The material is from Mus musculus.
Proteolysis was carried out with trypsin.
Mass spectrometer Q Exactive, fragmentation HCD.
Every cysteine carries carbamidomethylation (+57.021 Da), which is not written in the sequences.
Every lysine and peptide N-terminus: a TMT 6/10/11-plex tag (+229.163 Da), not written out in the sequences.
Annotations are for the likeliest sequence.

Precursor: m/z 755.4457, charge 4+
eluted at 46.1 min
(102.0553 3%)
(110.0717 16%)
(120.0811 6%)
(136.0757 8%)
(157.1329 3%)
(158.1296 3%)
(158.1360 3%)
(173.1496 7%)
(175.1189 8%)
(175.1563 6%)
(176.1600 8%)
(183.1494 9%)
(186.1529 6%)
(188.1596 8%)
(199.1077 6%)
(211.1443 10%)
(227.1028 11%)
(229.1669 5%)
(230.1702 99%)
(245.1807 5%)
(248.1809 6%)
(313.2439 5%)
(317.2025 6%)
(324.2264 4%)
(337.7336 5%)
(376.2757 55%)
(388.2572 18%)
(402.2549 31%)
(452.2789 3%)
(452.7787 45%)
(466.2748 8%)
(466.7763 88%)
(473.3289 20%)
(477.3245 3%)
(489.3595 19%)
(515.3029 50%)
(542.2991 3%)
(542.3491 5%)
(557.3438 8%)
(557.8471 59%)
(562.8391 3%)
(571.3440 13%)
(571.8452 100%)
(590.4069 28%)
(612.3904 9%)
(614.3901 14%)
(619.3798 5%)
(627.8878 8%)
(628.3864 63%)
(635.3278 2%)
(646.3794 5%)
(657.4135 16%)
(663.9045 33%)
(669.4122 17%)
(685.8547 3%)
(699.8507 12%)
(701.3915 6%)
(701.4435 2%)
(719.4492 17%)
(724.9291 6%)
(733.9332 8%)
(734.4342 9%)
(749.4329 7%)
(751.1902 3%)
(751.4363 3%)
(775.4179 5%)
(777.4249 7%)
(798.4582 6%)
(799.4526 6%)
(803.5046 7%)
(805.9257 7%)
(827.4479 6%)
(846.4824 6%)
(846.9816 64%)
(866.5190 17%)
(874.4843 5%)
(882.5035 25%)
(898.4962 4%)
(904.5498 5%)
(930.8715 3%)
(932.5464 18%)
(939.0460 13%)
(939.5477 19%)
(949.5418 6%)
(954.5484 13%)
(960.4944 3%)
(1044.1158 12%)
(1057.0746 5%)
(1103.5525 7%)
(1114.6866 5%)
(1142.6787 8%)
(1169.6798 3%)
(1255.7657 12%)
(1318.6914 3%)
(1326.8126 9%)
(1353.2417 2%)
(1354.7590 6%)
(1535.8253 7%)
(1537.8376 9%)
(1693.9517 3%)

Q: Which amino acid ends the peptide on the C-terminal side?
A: Lysine (K).

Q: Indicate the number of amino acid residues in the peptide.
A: 18 residues in total.

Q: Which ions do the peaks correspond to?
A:
ion	m/z
immonium E	102.0553
immonium F	120.0811
internal PL-CO	183.1494
internal EP-CO	199.1077
internal PL	211.1443
internal EP	227.1028
whole tag	230.1702
y2^2	245.1807
b1	317.2025
internal PLL	324.2264
b2^2	337.7336
y1	376.2757
b3^2	402.2549
b4^2	466.7763
y2	489.3595
b5^2	515.3029
b6-H2O^2	562.8391
b6^2	571.8452
y3	590.4069
y6^2	612.3904
b7-H2O^2	619.3798
b7^2	628.3864
b8^2	663.9045
y7^2	669.4122
y4-H2O	701.4435
y4	719.4492
y8-H2O^2	724.9291
y8^2	733.9332
y8^2+i	734.4342
precursor-NH3^4	751.1902
precursor-NH3^4+i	751.4363
y9^2	798.4582
b3	803.5046
internal PEENK	827.4479
y10^2	846.9816
y5	866.5190
y11^2	882.5035
b12^2	898.4962
a4	904.5498
b4	932.5464
y12^2	939.0460
y12^2+i	939.5477
y14^2	1044.1158
a6	1114.6866
b6	1142.6787
b7	1255.7657
b8	1326.8126

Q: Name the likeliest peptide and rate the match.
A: SKEEPLLAPEENKFETLK (0.99)

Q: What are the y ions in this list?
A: y1, y2, y3, y4, y5, y6, y7, y8, y9, y10, y11, y12 and y14.

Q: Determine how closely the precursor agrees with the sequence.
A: Calculated m/z 755.4438 implies an error of +2.5 ppm.

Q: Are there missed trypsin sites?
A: The peptide has 2, after K2 and K13.

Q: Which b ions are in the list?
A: b1, b2, b3, b4, b5, b6, b7, b8 and b12.